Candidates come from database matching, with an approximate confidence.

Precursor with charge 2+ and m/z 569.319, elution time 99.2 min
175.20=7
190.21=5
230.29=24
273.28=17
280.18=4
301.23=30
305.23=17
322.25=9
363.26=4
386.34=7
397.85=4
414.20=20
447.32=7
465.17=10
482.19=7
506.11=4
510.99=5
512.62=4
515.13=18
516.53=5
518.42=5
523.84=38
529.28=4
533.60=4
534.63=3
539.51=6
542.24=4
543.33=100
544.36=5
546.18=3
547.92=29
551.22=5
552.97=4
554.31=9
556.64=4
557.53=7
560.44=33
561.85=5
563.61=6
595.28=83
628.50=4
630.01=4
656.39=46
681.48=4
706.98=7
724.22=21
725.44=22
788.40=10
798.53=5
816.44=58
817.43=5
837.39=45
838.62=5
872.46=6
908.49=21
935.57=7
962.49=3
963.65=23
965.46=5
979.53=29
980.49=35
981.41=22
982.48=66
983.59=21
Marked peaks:
y1+ 175.20
y2+ 322.25
y3+ 482.19
y4+ 595.28
y5+ 724.22
y6+ 837.39
b1+ 301.23
b2+ 414.20
b3+ 543.33
b4+ 656.39
b5+ 816.44
y2-NH3+ 305.23
y3-NH3+ 465.17
b5-H2O+ 798.53
a1+ 273.28
a2+ 386.34
a5+ 788.40
prec-H2O++ 560.44
b3+ 13C 544.36
b5+ 13C 817.43
Hits:
1. (+229.16)-AIELC(+57.02)FR (confidence 99%)
Elemental formula: C48[13C]4H85N12[15N]O13S; Calculated mass: 1136.6215 Da; Matched intensity: 52%; Protein match: Intraflagellar transport particle protein (PAPYR_13509, A0ABQ8U097); Neutral mass: 1136.623 Da; Order taken from the database: none

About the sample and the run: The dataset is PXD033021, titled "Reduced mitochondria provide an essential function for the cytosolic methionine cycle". The origin of the sample is Paratrimastix pyriformis. Conditions of this sample: material: cells; tmt channels: differential centrifugation subcellular fractions (LOPIT). enzyme=trypsin. Instrument: Orbitrap Fusion, CID. Fragment m/z values are accurate only to about 0.5.